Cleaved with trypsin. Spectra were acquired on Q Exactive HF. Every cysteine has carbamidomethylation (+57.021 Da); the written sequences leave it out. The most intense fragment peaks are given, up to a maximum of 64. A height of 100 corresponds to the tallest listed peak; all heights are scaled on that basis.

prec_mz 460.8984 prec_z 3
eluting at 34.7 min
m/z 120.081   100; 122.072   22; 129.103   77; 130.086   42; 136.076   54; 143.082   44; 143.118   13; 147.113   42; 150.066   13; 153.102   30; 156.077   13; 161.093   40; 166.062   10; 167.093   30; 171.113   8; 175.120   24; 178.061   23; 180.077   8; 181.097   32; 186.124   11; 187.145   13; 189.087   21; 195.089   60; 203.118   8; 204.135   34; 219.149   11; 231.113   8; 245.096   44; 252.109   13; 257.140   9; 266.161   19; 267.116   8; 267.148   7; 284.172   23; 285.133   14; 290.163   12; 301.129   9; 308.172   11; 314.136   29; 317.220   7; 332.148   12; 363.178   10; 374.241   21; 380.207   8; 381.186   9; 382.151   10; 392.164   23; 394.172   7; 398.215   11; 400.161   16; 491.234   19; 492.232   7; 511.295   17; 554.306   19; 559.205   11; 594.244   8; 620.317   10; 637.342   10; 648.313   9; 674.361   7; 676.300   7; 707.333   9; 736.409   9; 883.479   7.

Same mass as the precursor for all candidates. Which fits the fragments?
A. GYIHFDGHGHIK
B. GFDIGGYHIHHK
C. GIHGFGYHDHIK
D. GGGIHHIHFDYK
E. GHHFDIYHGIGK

Option E.

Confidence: almost certain, 99%
Fragment matches: 120.081 -> immonium F, 129.103 -> y1-H2O, 195.089 -> b2, 136.076 -> immonium Y, 147.113 -> y1, 130.086 -> y1-NH3, 204.135 -> y2, 167.093 -> a2, 314.136 -> b3-H2O, 374.241 -> y4, 511.295 -> y5, 400.161 -> int. HFD, 332.148 -> b3, 308.172 -> int. HGI, 186.124 -> y2-H2O, 707.333 -> b6, 594.244 -> b5, 317.220 -> y3, 674.361 -> y6